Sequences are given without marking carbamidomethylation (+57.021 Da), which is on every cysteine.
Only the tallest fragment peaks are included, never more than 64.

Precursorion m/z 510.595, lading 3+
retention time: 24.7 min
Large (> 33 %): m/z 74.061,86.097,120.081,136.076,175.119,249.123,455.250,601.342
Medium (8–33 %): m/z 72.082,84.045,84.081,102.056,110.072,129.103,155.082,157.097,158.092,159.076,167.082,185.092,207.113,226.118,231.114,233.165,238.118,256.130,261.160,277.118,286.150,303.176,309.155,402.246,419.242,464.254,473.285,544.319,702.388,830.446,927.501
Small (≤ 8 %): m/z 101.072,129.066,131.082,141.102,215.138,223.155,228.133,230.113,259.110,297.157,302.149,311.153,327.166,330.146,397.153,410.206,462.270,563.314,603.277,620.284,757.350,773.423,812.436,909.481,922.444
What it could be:
  EFAPSAPGATGAAVQR (99%)
Chemical formula: C66H104N20O22 | Calculated monoisotopic mass: 1528.7634 Da | Explained intensity: 66% | Bond coverage: 11 of 15 | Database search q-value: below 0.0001 | Protein match: Holdfast synthesis protein HfsA (hfsA, A0A0H3CCB5) | Organism: Caulobacter vibrioides | Residues whose order the peaks leave open: E1-F2, A3-A6
Explained peaks: 72.082: imm V; 74.061: imm T; 84.045: imm E-H2O; 101.072: imm Q; 102.056: a1; 120.081: imm F; 129.066: internal GA; 131.082: internal SA-CO; 155.082: internal PG; 157.097: internal PS-CO; 158.092: y1-NH3; 159.076: internal SA; 167.082: internal PS-H2O; 175.119: y1; 185.092: internal PS; 226.118: internal APG; 228.133: internal VQ; 230.113: internal GAT; 238.118: internal APS-H2O; 249.123: a2; 256.130: internal APS; 259.110: b2-H2O; 277.118: b2; 286.150: y2-NH3; 297.157: internal APGA; 303.176: y2; 327.166: internal APSA; 330.146: b3-H2O; 402.246: y3; 410.206: internal PSAPG; 455.250: y10-H2O^2+; 464.254: y10^2+; 473.285: y4; 544.319: y5; 601.342: y6; 603.277: b6; 702.388: y7; 757.350: b8; 773.423: y8; 812.436: y9-H2O; 830.446: y9; 909.481: y10-H2O; 927.501: y10

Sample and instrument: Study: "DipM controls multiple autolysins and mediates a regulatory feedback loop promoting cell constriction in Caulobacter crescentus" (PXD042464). The material is from Caulobacter vibrioides. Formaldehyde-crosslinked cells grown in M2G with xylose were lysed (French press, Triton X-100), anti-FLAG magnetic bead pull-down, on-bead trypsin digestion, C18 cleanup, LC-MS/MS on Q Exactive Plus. Conditions of this sample: strain: NA1000 derivative; material: cells; extract: anti-FLAG co-immunoprecipitation after formaldehyde crosslinking. For digestion, trypsin was used. Mass spectrometer Q Exactive Plus, fragmentation HCD.